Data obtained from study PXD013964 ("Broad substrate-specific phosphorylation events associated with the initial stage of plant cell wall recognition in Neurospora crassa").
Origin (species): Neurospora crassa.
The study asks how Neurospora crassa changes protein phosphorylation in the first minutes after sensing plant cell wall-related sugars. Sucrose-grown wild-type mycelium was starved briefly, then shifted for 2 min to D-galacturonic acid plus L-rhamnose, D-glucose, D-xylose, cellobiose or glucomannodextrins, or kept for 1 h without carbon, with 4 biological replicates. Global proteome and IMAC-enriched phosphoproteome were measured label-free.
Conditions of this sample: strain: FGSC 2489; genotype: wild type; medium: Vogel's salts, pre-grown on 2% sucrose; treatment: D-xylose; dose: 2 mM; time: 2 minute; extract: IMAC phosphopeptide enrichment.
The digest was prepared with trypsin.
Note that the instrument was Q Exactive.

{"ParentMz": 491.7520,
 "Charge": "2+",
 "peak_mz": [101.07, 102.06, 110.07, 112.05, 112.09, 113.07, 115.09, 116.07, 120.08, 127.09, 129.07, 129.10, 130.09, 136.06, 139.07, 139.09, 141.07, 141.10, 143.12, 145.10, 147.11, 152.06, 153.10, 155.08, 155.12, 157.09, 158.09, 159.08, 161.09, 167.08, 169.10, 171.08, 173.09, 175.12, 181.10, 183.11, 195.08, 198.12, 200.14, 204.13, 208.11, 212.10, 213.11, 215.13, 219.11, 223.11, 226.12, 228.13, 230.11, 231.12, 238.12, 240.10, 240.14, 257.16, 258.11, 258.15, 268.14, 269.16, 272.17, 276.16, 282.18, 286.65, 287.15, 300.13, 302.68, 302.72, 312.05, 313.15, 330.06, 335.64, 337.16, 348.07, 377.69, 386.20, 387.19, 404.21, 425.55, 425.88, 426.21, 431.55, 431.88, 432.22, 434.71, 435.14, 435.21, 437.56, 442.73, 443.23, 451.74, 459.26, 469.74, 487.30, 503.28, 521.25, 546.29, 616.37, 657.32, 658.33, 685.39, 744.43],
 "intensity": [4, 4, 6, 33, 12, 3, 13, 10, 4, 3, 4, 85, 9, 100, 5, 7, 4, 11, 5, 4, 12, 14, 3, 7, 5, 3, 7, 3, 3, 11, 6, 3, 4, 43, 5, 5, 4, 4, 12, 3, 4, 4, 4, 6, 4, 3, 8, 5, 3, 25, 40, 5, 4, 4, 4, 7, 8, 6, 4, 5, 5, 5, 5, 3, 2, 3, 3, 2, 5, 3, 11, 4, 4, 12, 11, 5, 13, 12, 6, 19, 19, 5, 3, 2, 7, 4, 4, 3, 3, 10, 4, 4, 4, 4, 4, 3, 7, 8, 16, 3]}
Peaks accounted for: [(129.10, "y1-H2O"), (685.39, "y6-H3PO4"), (147.11, "y1"), (386.20, "y3-H2O"), (200.14, "b2"), (387.19, "y3-NH3"), (130.09, "y1-NH3"), (258.15, "y2-H2O"), (269.16, "b3-H3PO4"), (276.16, "y2"), (404.21, "y3"), (183.11, "b2-NH3"), (101.07, "imm Q"), (503.28, "y4"), (102.06, "imm E"), (616.37, "y5")]
Candidates, best first: {"AKS(+79.97)IVQEK": "probable, 90%"}
Theoretical neutral mass: 981.4896 Da; Error: -0.2 ppm; Backbone bonds with an ion: 6 of 7; From protein: DUF4045 domain-containing protein (NCU00219, Q7RXK8); Position in protein: 1105-1112; Species: Neurospora crassa; Neutral mass: 981.489 Da; Order not shown by the fragments: A1-K2